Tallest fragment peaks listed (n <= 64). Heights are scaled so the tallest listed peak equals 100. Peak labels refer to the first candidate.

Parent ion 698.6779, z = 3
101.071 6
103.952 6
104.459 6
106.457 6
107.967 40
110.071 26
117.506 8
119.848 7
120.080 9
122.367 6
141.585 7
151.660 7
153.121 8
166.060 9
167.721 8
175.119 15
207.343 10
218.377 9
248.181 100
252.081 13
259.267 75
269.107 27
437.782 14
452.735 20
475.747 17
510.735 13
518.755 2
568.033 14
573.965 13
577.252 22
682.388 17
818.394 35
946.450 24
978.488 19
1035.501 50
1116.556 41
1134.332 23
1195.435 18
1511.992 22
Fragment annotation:
| m/z | ion |
|---|---|
| 1035.501 | b7 |
| 1116.556 | y9 |
| 818.394 | y6 |
| 110.071 | immonium H |
| 946.450 | y7 |
| 577.252 | y4 |
| 978.488 | b6 |
| 175.119 | y1 |
| 101.071 | immonium Q |
Putative peptide: [TMT6plex]-MHNTQHGLQQLNQC[Carbamidomethyl]R
P(correct): 90%
Not ruled out: none found
Mods: a TMT 6/10/11-plex tag on the N-terminus and carbamidomethylation on C14
Formula: C82[13C]4H141N30[15N]O26S2
Theoretical neutral mass: 2093.0210 Da
Explained intensity: 31%
Backbone bonds with an ion: 6 of 14
Protein: Uncharacterized protein YxeD (yxeD, P54943)
Position in protein: 1-15
Stretches of unproven order: M1-H6, Q10-L11, N12-C14

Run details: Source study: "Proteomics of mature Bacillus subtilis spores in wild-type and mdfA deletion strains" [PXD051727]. The sample was prepared from Bacillus subtilis PY79. The study asks how metabolic differentiation during sporulation, which depends on the mdfA (yjbA) gene, affects the proteome of mature Bacillus subtilis spores. Wild-type and mdfA deletion spores were labelled with two TMT10plex tags (129C and 130N), combined, and split into eight high-pH reversed-phase fractions. Experimental condition: strain: PY79; material: mature spores; extract: high pH reversed-phase peptide fraction; fraction: 6. Protein digestion was performed with trypsin. The spectra were recorded on Orbitrap Fusion.